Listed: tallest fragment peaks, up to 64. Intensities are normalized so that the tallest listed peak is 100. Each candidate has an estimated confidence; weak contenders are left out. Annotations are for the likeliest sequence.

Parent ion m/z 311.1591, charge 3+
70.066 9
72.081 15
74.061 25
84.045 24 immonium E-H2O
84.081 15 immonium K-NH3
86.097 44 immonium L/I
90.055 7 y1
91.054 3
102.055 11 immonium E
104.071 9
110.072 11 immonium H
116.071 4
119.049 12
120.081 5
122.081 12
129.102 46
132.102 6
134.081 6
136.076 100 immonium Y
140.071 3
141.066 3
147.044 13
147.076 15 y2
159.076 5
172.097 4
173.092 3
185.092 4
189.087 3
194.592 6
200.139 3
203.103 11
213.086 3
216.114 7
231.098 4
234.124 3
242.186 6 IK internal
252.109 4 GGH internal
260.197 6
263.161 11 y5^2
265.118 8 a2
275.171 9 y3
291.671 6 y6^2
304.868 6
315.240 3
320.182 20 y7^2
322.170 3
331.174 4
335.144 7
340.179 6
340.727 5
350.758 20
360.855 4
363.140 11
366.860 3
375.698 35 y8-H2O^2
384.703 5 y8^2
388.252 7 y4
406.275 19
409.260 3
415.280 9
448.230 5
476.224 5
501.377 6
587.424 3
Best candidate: YEGGHIKGA
Conf.: near certain
Other candidates: n/a
Formula: C41H62N12O13; Matched intensity: 49%; Bond coverage: 8 of 8; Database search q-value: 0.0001; From protein: M-phase inducer phosphatase 1 (CDC25A, P30304); Protein's organism: Homo sapiens

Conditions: Sampled organism(s): Homo sapiens. Experimental condition: strain: HMy2.C1R transfected with HLA-B*40:02; material: B lymphoblastoid cells; extract: HLA class I-bound peptides (W6/32 immunoaffinity, acid elution). Keep in mind that nobody digested this sample with a protease before measuring it. Instrument used: Q Exactive. Fragmentation used: HCD.